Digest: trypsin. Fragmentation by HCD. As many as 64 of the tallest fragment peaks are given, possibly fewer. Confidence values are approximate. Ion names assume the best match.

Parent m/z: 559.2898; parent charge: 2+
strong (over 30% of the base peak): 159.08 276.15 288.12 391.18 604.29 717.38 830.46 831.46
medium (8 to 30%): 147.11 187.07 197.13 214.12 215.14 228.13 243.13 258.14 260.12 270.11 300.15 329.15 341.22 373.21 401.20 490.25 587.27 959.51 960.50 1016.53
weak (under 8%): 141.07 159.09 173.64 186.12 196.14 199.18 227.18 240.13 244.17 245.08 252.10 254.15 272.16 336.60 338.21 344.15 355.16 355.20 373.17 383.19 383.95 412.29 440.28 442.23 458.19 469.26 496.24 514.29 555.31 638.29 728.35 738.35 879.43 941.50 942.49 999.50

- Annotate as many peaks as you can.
  141.07 b2-H2O, 147.11 y1, 159.08 b2, 186.12 NV-CO internal, 187.07 GE internal, 199.18 II-CO internal, 214.12 NV internal, 215.14 EI-CO internal, 227.18 II internal, 228.13 IN internal, 243.13 EI internal, 245.08 DE internal, 258.14 y2-H2O, 260.12 a3, 270.11 b3-H2O, 276.15 y2, 288.12 b3, 300.15 GEI internal, 329.15 NVD internal, 341.22 IIN internal, 344.15 VDE internal, 373.17 y3-H2O, 373.21 a4, 383.19 b4-H2O, 391.18 y3, 401.20 b4, 440.28 IINV internal, 442.23 INVD internal, 458.19 NVDE internal, 490.25 y4, 514.29 b5, 587.27 y5-NH3, 604.29 y5, 717.38 y6, 830.46 y7, 831.46 y7 13C, 941.50 y8-H2O, 942.49 y8-NH3, 959.51 y8, 999.50 y9-NH3, 1016.53 y9

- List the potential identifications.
  TGEIINVDEK (confident, 99%)

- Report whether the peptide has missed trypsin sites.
  Count: 0.

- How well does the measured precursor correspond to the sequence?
  Calc. m/z 559.2904, error -1.1 ppm.

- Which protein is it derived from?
  Integration host factor subunit beta (B9G79_14895, A0A1Z3NBB6, Bdellovibrio bacteriovorus), residues 65 to 74.